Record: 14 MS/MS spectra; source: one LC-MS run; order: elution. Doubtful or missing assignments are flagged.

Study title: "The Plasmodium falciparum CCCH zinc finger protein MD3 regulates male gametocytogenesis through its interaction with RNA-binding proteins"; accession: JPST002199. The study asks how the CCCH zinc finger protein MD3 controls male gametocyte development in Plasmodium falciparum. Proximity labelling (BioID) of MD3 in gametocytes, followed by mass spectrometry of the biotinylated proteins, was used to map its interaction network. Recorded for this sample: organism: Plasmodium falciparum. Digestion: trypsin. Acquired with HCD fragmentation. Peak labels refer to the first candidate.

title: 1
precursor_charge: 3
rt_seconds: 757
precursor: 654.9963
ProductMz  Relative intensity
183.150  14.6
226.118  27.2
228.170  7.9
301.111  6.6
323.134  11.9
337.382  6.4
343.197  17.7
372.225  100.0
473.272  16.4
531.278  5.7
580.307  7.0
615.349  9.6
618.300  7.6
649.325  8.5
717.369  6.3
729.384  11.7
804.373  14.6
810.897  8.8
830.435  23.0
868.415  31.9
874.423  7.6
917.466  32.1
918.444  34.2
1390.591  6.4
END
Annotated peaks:
ion	m/z
y(4)	372.225
y(5) +T	473.272
y(7) +AA	615.349
y(8) +N	729.384
y(9) +T	830.435
y(10) +S	917.466
y(12) 2+ +NK	580.307
y(17) 2+	810.897
y(18) 2+ +D	868.415
b(2) +KV	228.170
b(3) +D	343.197
b(5) +ST	531.278
b(8) +SAD	804.373
prec-NH3 3+	649.325
int PGA	226.118
First choice: KVDSTSADNKSTNAATPGAK - 99%
Mass error: +0.8 ppm; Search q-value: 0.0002

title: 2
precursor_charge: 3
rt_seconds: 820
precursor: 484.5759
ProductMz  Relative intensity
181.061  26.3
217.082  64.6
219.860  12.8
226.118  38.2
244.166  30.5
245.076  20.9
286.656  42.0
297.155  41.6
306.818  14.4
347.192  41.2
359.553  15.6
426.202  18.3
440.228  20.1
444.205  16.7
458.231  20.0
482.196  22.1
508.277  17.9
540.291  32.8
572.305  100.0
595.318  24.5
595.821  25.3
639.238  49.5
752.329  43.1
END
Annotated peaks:
ion	m/z
y(3) +AEK	347.192
y(5) +PQ	572.305
y(5) 2+	286.656
y(9) 2+	540.291
b(2) +DE	245.076
b(5) +QHE	639.238
b(6) +L	752.329
y(4)-NH3	458.231
y(10)-H2O 2+	595.318
a(2)	217.082
int PQ	226.118
int PQA	297.155
int PQAE	426.202
y(10)-H2O 2+ 13C	595.821
First choice: DEQHELKPQAEK - 99%
Mass error: +0.4 ppm; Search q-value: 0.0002

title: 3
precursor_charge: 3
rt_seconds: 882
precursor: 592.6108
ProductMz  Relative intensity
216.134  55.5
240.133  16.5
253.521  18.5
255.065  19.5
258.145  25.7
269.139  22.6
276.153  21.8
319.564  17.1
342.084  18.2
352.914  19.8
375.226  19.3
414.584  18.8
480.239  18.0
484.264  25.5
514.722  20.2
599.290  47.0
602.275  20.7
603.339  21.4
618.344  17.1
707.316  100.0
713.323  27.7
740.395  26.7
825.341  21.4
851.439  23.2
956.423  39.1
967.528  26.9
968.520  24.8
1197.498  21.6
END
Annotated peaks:
ion	m/z
y(2) +EK	276.153
y(6)	707.316
b(5)	484.264
b(6) +D	599.290
b(7) +N	713.323
b(9) +EN	956.423
y(2)-H2O	258.145
y(5)-H2O	602.275
b(8)-NH3	825.341
First choice: GRGVNDNENISENTEK - 90%
Mass error: +1.3 ppm; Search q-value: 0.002

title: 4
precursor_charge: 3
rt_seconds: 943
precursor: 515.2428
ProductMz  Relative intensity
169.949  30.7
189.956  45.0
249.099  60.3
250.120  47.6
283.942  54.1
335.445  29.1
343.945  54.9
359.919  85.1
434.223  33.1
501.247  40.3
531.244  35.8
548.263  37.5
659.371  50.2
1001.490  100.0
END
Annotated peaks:
ion	m/z
y(4)	434.223
y(5) +N	548.263
y(9)	1001.490
y(9) 2+	501.247
y(5)-NH3	531.244
a(2)	250.120
First choice: NYQHPENINTGEK - 90%
Mass error: +0.2 ppm; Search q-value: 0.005

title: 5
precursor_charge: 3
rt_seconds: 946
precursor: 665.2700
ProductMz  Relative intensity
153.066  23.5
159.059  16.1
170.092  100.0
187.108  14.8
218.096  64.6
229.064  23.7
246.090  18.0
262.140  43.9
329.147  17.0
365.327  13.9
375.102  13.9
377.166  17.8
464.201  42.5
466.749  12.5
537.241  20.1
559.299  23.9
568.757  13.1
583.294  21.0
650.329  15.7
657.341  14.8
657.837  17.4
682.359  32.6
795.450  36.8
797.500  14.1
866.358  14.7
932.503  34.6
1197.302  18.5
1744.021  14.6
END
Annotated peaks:
ion	m/z
y(2) +DK	262.140
y(3) +D	377.166
y(4) +S	464.201
b(2) +NM	246.090
y(15)-NH3 2+	866.358
b(2)-NH3	229.064
a(2)	218.096
First choice: NMYENNGDNNHNISDDK - 90%
Mass error: +0.7 ppm; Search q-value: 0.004

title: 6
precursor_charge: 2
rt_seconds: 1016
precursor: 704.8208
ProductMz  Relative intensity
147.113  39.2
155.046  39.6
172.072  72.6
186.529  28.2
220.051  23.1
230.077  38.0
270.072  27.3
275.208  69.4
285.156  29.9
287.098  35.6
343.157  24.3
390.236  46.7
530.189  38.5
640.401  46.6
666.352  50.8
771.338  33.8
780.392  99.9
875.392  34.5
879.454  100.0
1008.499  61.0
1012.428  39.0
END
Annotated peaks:
ion	m/z
y(1) +K	147.113
y(2) +K	275.208
y(3) +D	390.236
y(5) +FE	666.352
y(6) +N	780.392
y(7) +V	879.454
y(8) +E	1008.499
b(2) +GN	172.072
b(3) +D	287.098
b(5) +NE	530.189
b(2)-NH3	155.046
b(3)-NH3	270.072
int ND	230.077
First choice: GNDNEVNFEDKK - 99%
Mass error: +0.3 ppm; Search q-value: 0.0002

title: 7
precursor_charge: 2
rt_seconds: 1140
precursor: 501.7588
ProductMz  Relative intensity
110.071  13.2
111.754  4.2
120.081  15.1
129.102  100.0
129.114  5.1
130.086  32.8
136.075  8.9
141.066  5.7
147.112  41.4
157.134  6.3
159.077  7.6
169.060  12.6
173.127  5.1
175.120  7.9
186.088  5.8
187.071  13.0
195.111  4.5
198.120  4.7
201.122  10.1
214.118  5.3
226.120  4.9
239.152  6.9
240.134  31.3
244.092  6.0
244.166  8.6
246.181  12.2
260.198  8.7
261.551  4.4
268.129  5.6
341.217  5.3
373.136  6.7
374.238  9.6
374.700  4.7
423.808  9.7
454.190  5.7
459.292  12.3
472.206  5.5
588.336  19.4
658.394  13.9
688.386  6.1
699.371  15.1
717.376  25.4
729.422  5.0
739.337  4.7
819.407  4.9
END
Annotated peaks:
ion	m/z
y(1) +K	147.112
y(2) +V	246.181
y(4) +NV	459.292
y(5) +E	588.336
y(6) +E	717.376
b(2) +EG	187.071
y(1)-H2O	129.102
y(1)-NH3	130.086
y(6)-H2O	699.371
b(2)-H2O	169.060
b(3)-H2O	268.129
a(2)	159.077
int EEN	373.136
int VEEN	472.206
First choice: EGVEENVVK - 98%
Mass error: +0.1 ppm; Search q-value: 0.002

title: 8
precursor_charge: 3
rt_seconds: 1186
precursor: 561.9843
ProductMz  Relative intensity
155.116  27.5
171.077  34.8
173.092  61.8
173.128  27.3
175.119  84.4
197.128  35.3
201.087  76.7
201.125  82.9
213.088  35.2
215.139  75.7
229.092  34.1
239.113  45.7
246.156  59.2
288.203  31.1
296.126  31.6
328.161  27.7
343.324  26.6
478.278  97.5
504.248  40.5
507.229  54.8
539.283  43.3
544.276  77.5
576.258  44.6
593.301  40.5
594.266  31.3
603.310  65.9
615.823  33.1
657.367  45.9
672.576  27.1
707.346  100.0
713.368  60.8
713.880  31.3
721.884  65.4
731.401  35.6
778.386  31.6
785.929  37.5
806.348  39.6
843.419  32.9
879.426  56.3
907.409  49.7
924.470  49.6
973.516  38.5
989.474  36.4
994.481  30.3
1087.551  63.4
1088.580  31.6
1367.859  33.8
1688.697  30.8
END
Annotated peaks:
ion	m/z
y(1) +R	175.119
y(2) +A	246.156
y(4) +EE	504.248
y(5) +V	603.310
y(6) +K	731.401
y(8) +QN	973.516
y(9) +N	1087.551
y(9) 2+	544.276
y(11) 2+ +LI	657.367
y(12) 2+ +E	721.884
y(13) 2+ +K	785.929
y(12)-NH3 2+	713.368
First choice: IKELINQNKVEEAR - 99%
Mass error: -0.3 ppm; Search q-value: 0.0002
Looks chimeric with: HTGPNSPDTANDGFVR (3+, m/z 562.26): b(2) 239.113, y(4) 478.278, b(5) 507.229, y(5) 593.301, b(6) 594.266, y(6) 707.346, y(7) 778.386, b(8) 806.348

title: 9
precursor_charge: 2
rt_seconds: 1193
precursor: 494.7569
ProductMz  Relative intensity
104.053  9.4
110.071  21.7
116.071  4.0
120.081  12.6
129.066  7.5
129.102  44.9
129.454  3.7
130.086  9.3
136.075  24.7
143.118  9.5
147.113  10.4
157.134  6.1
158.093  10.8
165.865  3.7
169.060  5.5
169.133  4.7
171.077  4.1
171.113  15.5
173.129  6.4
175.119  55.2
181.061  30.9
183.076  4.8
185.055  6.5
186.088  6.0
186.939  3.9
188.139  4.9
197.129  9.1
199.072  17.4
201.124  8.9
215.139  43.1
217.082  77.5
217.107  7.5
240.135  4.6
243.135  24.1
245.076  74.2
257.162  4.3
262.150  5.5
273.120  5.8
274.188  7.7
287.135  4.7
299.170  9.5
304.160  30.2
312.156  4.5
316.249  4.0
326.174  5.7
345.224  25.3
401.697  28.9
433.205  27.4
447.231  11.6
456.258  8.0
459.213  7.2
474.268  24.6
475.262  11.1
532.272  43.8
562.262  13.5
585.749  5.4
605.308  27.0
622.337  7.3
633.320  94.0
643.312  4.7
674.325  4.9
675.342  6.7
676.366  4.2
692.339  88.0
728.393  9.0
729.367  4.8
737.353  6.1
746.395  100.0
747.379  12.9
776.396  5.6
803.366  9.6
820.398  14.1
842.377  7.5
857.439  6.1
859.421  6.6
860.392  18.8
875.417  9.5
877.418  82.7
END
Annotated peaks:
ion	m/z
y(1) +R	175.119
y(2) +S	262.150
y(4) +AN	447.231
y(5) +D	562.262
y(6) +L	675.342
y(8) +EA	875.417
b(2) +LE	243.135
y(1)-NH3	158.093
y(5)-NH3 2+	273.120
a(2)	215.139
First choice: LEALDANSR - 90%
Mass error: +0.7 ppm; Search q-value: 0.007

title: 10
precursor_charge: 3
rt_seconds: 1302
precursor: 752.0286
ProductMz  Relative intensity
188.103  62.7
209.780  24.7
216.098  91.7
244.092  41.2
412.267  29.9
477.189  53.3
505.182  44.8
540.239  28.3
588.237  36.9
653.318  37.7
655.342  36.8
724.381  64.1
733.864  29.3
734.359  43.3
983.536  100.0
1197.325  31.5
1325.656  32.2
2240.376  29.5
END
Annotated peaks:
ion	m/z
y(3) +HKK	412.267
y(5) +EN	655.342
y(8) +TNL	983.536
y(11) +DNI	1325.656
b(2) +NT	216.098
b(5)-NH3	540.239
a(2)	188.103
int NE	244.092
First choice: NTNNINEEDNITNLENHKK - 90%
Mass error: +0.8 ppm; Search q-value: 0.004

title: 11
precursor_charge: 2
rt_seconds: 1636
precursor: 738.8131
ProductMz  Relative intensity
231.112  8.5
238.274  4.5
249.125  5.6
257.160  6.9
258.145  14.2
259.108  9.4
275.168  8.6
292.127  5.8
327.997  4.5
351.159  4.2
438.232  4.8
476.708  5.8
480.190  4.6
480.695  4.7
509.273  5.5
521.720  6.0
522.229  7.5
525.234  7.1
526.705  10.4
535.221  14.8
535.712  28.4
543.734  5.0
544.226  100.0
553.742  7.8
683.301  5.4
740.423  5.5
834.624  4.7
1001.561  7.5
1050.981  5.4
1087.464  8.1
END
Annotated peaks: -
First choice: none found

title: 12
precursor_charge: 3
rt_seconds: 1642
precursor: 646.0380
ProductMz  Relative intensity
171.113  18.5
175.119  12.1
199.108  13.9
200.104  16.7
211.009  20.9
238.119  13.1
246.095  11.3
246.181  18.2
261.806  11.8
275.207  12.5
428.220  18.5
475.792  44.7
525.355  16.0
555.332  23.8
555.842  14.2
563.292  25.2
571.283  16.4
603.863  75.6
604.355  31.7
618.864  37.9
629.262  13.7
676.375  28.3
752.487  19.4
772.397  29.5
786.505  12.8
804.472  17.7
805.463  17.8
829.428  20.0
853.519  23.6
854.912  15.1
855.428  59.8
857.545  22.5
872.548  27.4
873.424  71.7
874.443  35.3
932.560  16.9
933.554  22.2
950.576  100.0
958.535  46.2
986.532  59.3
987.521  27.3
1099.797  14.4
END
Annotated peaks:
ion	m/z
y(2) +KK	275.207
y(4) +HL	525.355
y(6) +IN	752.487
y(7) +T	853.519
y(8) +P	950.576
y(8) 2+	475.792
b(7)	772.397
b(9) +TL	986.532
y(8)-H2O	932.560
y(8)-NH3	933.554
b(8)-H2O	855.428
b(8)-H2O 2+	428.220
a(9)	958.535
int PTINH	563.292
int PTINHL	676.375
First choice: DTNRITATLPTINHLKK - 90%
Mass error: +1.0 ppm; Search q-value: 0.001

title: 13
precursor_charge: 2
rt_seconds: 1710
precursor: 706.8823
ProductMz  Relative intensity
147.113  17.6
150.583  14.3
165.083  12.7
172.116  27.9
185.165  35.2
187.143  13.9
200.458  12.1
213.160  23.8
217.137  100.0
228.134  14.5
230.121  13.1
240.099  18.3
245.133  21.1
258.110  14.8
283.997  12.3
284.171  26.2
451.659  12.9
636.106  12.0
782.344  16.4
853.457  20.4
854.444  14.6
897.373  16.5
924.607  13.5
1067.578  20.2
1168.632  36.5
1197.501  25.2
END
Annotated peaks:
ion	m/z
y(1) +K	147.113
y(2) +H	284.171
y(7)	853.457
y(9) +TL	1067.578
y(10) +T	1168.632
b(2) +MI	245.133
a(2)	217.137
int NI	228.134
First choice: MITTLDNNIIHK - 90%
Mass error: +0.5 ppm; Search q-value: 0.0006

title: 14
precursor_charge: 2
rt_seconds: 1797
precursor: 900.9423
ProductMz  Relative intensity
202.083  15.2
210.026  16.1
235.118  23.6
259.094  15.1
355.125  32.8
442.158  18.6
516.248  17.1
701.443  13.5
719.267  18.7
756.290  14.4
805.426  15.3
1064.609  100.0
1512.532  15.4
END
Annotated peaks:
ion	m/z
y(6)	701.443
y(9) +PHE	1064.609
b(2) +EE	259.094
b(3)-H2O	355.125
b(4)-H2O	442.158
b(6)-H2O	719.267
int NS	202.083
int PH	235.118
First choice: EENSNYPHELLNTIK - 60%; another sequence or form - 40%